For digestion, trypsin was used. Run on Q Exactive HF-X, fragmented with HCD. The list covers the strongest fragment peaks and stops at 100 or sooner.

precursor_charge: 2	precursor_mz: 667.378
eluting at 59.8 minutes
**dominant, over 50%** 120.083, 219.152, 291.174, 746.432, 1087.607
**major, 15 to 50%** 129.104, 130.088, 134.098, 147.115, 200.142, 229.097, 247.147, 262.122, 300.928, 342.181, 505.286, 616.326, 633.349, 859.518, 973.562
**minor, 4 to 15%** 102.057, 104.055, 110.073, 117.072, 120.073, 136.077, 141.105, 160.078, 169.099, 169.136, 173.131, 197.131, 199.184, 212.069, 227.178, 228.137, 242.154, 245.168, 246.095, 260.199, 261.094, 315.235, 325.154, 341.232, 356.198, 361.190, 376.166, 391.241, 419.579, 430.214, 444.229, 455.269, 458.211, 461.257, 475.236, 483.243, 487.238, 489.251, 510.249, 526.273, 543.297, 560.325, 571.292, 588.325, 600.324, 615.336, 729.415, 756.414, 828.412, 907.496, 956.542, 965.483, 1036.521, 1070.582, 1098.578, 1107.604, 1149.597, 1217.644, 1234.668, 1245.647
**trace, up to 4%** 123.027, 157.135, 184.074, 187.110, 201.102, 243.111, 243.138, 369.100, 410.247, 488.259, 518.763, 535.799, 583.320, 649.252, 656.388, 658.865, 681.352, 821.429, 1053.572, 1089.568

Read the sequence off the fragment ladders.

Precursor at m/z 667.378 and 2+, hence neutral mass 1332.741 Da.

y series, reading in from the C-terminus, initial value water plus a proton (19.018):
y1 147.115: +128.097 = K
y2 260.199: +113.084 = L/I
y3 391.241: +131.042 = M
y4 505.286: +114.045 = N
y5 633.349: +128.063 = Q
y6 746.432: +113.083 = L/I
y7 859.518: +113.086 = L/I
y8 973.562: +114.044 = N
y9 1087.607: +114.045 = N
y10 1234.668: +147.061 = F
Interval from the last y ion to the full peptide (MH+): 99.08 = V

The b ladder begins at 1.007 (a proton) and is read from the N-terminus:
b2 247.147: +246.140 = a gap that could be F + V
b3 361.190: +114.043 = N
b4 475.236: +114.046 = N
b5 588.325: +113.089 = L/I

The peptide VFNNLLQNMLK is the match, with a theoretical mass of 1332.722 Da. Note that the steps do not separate L from I.

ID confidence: confident, 99%
Assignments: 104.055 M immonium, 120.083 F immonium, 129.104 y1-H2O, 130.088 y1-NH3, 147.115 y1, 199.184 int(LL-CO), 200.142 int(NL-CO), 201.102 int(NN-CO), 219.152 a2, 227.178 int(LL), 228.137 int(NL), 229.097 int(NN), 242.154 int(LQ), 243.111 int(QN), 246.095 int(NM), 247.147 b2, 260.199 y2, 262.122 int(FN), 342.181 int(NNL), 356.198 int(LQN), 361.190 b3, 376.166 int(FNN), 391.241 y3, 455.269 int(NNLL), 458.211 b4-NH3, 475.236 b4, 487.238 int(LQNM), 488.259 y4-NH3, 489.251 int(FNNL), 505.286 y4, 535.799 y9-NH3++, 560.325 a5, 571.292 b5-NH3, 588.325 b5, 616.326 y5-NH3, 633.349 y5, 658.865 precursor-NH3++, 729.415 y6-NH3, 746.432 y6, 859.518 y7, 956.542 y8-NH3, 973.562 y8, 1070.582 y9-NH3, 1087.607 y9, 1217.644 y10-NH3, 1234.668 y10